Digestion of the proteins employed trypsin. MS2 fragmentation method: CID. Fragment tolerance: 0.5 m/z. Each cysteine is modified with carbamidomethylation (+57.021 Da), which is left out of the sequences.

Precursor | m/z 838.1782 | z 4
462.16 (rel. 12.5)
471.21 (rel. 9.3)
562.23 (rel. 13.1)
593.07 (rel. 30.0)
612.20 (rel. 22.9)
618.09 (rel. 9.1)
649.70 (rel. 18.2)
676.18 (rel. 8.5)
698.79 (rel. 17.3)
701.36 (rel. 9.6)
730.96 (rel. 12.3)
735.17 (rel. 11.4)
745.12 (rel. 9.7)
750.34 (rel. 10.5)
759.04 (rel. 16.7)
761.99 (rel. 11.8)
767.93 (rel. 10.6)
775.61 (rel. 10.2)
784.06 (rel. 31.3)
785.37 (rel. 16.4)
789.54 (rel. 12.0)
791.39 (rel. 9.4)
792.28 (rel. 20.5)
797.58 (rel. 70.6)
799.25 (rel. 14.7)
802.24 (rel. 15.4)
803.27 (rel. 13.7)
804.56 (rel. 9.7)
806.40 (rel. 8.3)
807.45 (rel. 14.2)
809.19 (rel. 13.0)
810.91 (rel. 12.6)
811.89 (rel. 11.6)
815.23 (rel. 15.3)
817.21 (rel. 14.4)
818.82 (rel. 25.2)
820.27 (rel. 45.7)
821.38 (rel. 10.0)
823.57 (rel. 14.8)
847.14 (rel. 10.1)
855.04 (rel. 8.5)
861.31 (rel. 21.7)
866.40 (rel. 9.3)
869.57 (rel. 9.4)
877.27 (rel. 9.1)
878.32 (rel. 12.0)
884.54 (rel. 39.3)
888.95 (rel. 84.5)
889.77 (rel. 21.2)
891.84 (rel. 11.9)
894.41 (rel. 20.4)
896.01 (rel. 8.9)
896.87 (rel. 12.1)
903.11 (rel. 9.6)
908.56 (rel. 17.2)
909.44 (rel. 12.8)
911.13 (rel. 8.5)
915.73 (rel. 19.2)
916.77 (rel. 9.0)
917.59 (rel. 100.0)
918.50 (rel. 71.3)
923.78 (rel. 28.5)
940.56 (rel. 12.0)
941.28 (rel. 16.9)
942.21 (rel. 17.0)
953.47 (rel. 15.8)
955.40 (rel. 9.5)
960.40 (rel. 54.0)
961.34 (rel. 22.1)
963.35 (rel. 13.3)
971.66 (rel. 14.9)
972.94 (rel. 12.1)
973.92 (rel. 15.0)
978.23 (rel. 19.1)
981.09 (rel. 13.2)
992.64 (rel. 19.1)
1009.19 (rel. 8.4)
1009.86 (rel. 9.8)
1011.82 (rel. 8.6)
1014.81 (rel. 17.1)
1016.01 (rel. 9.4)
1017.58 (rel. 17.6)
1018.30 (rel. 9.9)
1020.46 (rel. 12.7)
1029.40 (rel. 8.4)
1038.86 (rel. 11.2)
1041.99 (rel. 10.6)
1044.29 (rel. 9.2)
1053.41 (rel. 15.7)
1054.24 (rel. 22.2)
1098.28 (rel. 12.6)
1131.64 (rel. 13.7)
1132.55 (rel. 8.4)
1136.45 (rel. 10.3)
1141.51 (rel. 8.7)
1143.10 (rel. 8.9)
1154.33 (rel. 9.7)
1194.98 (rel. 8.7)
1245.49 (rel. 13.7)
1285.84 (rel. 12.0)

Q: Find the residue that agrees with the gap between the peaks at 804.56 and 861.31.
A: The separation is 56.75, consistent with glycine (G) at residue mass 57.02.

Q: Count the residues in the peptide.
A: The peptide is 32 residues long.

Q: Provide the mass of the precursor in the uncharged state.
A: 3348.684 Da, the result of (m/z minus 1.00728) times 4.

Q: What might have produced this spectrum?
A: DIEIGDGFLPVCSLGPGQVGHLNLGQDVSSLR (0.99)

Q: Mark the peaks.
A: y4 = 462.16, b4 = 471.21, y23+++ = 797.58, y7 = 804.56, y8 = 861.31, y25+++ = 884.54, y17++ = 888.95, y18++ = 917.59, b9 = 960.40, b9 isotope = 961.34, b19++ = 978.23, y20++ = 1017.58, b22++ = 1131.64